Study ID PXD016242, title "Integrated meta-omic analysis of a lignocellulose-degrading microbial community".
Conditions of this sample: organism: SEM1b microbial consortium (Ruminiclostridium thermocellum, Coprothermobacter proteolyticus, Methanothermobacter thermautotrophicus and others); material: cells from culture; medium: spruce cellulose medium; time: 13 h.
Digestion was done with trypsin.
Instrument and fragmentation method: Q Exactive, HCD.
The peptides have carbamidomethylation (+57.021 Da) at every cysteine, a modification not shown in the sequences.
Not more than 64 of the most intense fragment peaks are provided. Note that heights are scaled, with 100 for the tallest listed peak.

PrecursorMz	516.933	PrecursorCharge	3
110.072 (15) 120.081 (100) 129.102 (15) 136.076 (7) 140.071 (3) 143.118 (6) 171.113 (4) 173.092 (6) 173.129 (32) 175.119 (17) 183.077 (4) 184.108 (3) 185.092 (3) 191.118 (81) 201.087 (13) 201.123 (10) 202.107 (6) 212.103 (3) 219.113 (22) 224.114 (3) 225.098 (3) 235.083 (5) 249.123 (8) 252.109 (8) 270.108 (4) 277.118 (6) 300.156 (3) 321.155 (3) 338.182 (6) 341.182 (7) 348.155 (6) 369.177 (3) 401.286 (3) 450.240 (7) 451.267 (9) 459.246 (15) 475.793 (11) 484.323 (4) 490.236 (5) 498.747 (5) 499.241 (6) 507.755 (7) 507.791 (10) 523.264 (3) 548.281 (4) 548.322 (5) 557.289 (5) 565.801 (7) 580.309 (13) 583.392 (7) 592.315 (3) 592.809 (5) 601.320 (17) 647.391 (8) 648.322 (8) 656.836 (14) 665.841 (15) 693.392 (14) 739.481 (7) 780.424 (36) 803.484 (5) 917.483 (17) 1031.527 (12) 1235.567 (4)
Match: AFEAVNHSIELYR
Confidence in the match: 0.99
Theoretical neutral mass: 1547.7732 Da | Share of listed intensity explained: 79% | Cleavages seen: 11 of 12 | Protein: Inorganic pyrophosphatase (ppa, O26363) | Taxon: Methanothermobacter thermautotrophicus | Residues whose order the peaks leave open: A1-F2
Fragment annotation: 110.07 = imm. H; 120.08 = imm. F; 136.08 = imm. Y; 143.12 = int(AV-CO); 171.11 = int(AV); 173.09 = int(EA-CO); 173.13 = int(SI-CO); 175.12 = y1; 183.08 = int(EA-H2O); 191.12 = a2; 201.09 = int(EA); 201.12 = int(SI); 219.11 = b2; 224.11 = int(NH-CO); 225.10 = int(HS); 249.12 = int(FE-CO); 252.11 = int(NH); 277.12 = int(FE); 300.16 = int(EAV); 321.16 = y2-NH3; 338.18 = y2; 348.16 = b3; 450.24 = y7-H2O++; 451.27 = y3; 459.25 = y7++; 507.76 = y8-NH3++; 557.29 = y9-NH3++; 565.80 = y9++; 580.31 = y4; 592.32 = y10-H2O++; 592.81 = y10-NH3++; 601.32 = y10++; 656.84 = y11-H2O++; 665.84 = y11++; 693.39 = y5; 780.42 = y6; 917.48 = y7; 1031.53 = y8